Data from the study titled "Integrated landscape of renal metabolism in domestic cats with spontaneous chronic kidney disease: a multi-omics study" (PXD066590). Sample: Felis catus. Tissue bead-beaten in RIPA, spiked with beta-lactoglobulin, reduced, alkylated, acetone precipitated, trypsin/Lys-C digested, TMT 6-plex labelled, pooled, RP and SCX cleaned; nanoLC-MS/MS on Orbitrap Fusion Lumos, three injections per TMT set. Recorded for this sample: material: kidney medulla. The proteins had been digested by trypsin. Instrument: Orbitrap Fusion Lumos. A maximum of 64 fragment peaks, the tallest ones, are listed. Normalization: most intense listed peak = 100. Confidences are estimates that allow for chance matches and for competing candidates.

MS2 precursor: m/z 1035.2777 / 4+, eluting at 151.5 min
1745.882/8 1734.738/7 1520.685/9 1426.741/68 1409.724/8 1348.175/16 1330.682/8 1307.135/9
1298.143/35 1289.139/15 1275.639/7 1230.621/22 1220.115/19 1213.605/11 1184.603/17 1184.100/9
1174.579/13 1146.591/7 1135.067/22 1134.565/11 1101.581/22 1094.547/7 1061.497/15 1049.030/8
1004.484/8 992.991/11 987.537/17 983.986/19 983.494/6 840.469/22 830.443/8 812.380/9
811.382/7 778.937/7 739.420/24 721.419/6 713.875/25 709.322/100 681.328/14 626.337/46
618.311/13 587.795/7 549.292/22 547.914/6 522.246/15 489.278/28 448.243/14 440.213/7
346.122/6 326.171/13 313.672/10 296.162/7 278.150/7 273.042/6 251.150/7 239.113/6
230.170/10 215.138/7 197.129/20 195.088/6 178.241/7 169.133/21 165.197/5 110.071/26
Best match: (tmt)-SMTC(cam)PPTGLTEDILTHIGN(deam)VASSVPVENFTIHGGLSR
Certainty: 0.50
Alternatives: (tmt)-SMTC(cam)PPTGLTEDILTHIGNVASSVPVENFTIHGGLSR via the M+1 peak (prob. 0.30)
Fragment assignments (best match): 110.071 imm. H | 169.133 int. VP-CO | 195.088 int. HG | 197.129 int. VP | 215.138 int. LT | 230.170 whole tag | 239.113 int. TH | 251.150 int. HI | 278.150 int. PPT-H2O | 296.162 int. PPT | 313.672 y6^2 | 326.171 int. PVE | 346.122 int. TED | 440.213 int. PVEN | 448.243 b2 | 489.278 y5 | 549.292 b3 | 626.337 y6 | 681.328 a4 | 709.322 b4 | 713.875 y13^2 | 739.420 y7 | 840.469 y8 | 983.494 b16-H2O^2 | 987.537 y9 | 1004.484 b7 | 1049.030 b17^2 | 1061.497 b8 | 1101.581 y10 | 1146.591 y22^2 | 1174.579 b9 | 1213.605 y11-NH3 | 1220.115 b21^2 | 1230.621 y11 | 1275.639 b10 | 1298.143 b23-H2O^2 | 1307.135 b23^2 | 1409.724 y13-NH3 | 1426.741 y13